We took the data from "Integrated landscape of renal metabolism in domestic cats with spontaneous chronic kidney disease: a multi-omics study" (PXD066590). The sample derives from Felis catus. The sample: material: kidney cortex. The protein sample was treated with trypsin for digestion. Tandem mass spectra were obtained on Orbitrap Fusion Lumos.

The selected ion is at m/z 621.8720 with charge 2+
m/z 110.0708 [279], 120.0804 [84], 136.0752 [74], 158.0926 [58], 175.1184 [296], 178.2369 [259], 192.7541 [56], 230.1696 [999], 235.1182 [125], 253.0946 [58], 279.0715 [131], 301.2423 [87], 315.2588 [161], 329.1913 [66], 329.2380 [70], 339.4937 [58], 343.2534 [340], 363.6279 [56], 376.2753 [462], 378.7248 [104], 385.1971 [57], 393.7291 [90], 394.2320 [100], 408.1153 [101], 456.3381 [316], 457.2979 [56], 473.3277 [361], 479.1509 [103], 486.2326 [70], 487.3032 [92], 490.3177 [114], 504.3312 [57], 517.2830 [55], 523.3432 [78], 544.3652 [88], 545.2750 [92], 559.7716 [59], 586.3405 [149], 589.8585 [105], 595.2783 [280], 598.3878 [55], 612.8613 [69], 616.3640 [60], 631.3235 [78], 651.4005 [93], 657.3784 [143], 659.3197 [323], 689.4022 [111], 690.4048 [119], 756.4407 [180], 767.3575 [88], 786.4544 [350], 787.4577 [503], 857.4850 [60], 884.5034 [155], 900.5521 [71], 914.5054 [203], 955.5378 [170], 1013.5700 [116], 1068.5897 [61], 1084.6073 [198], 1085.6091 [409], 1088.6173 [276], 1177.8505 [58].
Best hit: (tmt)-VQEAVQALR
Probability: 99%
Calculated monoisotopic mass: 1241.7295 Da
Cleavages seen: 8 of 8
From protein: Valine--tRNA ligase, mitochondrial (VARS2, A0ABI7YC56)
Organism: Felis catus
Neutral mass: 1241.729 Da
Order not shown by the fragments: none
Identified fragments: 158.0926 [y1-17] | 175.1184 [y1] | 230.1696 [cleaved tag] | 301.2423 [a1] | 329.2380 [b1] | 393.7291 [y7^2] | 457.2979 [b2] | 487.3032 [y4] | 586.3405 [b3] | 612.8613 [p-18^2] | 657.3784 [b4] | 756.4407 [b5] | 786.4544 [y7] | 884.5034 [b6] | 914.5054 [y8] | 955.5378 [b7]